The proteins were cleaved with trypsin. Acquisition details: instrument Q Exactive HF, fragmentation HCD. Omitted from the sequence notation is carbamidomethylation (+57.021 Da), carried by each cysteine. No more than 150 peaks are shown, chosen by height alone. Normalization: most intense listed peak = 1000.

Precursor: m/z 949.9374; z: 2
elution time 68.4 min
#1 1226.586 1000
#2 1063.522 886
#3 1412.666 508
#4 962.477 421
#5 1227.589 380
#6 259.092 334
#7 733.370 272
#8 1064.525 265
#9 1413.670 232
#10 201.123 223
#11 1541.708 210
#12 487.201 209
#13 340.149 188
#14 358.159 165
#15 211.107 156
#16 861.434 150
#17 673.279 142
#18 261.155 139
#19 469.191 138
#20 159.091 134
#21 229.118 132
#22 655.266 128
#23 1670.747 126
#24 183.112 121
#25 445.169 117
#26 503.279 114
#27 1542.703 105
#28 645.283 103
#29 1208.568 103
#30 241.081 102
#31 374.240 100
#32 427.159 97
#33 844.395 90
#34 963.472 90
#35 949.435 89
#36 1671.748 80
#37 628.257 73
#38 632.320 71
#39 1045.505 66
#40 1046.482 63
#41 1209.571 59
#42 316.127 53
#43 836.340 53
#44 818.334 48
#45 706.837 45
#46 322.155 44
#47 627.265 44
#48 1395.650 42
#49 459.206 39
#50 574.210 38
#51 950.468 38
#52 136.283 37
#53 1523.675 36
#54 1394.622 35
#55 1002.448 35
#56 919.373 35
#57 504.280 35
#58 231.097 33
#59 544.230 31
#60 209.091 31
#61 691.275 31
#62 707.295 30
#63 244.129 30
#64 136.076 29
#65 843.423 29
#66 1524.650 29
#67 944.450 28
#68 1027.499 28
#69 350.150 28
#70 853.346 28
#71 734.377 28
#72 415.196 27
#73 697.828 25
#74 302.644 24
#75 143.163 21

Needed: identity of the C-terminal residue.
Lysine, written K.

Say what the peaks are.
261.155	y2 +NK
374.240	y3 +L
503.279	y4 +E
632.320	y5 +E
733.370	y6 +T
861.434	y7 +Q
962.477	y8 +T
1063.522	y9 +T
1226.586	y10 +Y
1412.666	y11 +W
706.837	y11^2
1541.708	y12 +E
1670.747	y13 +E
229.118	b2 +EV
358.159	b3 +E
487.201	b4 +E
673.279	b5 +W
836.340	b6 +Y
244.129	y2-17
843.423	y7-18
844.395	y7-17
1045.505	y9-18
1208.568	y10-18
1395.650	y11-17
697.828	y11-18^2
211.107	b2-18
340.149	b3-18
469.191	b4-18
655.266	b5-18
818.334	b6-18
919.373	b7-18
201.123	a2
459.206	a4
645.283	a5
231.097	TE internal
241.081	EE-18 internal
259.092	EE internal
316.127	EW internal
322.155	WY-28 internal
350.150	WY internal
427.159	EEW-18 internal
445.169	EEW internal
136.076	Imm-Y
159.091	Imm-W
504.280	y4 iso1
734.377	y6 iso1
963.472	y8 iso1
1064.525	y9 iso1
1209.571	y10-18 iso1
1227.589	y10 iso1
1413.670	y11 iso1
1542.703	y12 iso1
1671.748	y13 iso1

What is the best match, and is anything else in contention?
EVEEWYTTQTEELNK, 99%

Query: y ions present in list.
y2, y3, y4, y5, y6, y7, y8, y9, y10, y11, y12 and y13.

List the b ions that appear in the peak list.
b2, b3, b4, b5 and b6.